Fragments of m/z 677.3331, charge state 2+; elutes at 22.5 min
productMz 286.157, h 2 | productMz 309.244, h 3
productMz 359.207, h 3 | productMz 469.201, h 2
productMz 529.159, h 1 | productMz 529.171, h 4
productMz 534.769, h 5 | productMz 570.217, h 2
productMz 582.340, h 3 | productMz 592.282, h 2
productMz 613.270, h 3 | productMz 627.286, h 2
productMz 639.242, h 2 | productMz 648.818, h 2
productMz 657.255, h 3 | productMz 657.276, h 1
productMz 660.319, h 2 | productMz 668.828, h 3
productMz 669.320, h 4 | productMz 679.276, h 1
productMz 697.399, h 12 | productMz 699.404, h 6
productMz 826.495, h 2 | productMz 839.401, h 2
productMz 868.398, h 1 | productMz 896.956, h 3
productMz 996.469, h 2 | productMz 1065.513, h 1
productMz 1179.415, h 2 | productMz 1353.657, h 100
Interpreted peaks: {"359.207": "y3", "529.171": "b4", "534.769": "y8++", "582.340": "y5-H2O", "592.282": "y9++", "639.242": "b5-H2O", "648.818": "y10++", "657.255": "b5", "668.828": "precursor-NH3++", "697.399": "y6", "1353.657": "precursor"}
Candidates, best first:
#1 GLDY[+79.9663]KPIQSPR [firm]
Modified residues: phosphorylation on Y4
Elemental formula: C57H93N16O20P
Calculated monoisotopic mass: 1352.6490 Da
Precursor error: +2.0 ppm
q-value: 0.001
Order taken from the database: P6-Q8, S9-R11

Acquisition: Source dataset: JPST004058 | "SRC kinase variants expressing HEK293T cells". The material is from Homo sapiens. Sample details: strain: HEK293T; material: cell lysate; extract: TiO2 phosphopeptide enrichment. The protease here was trypsin.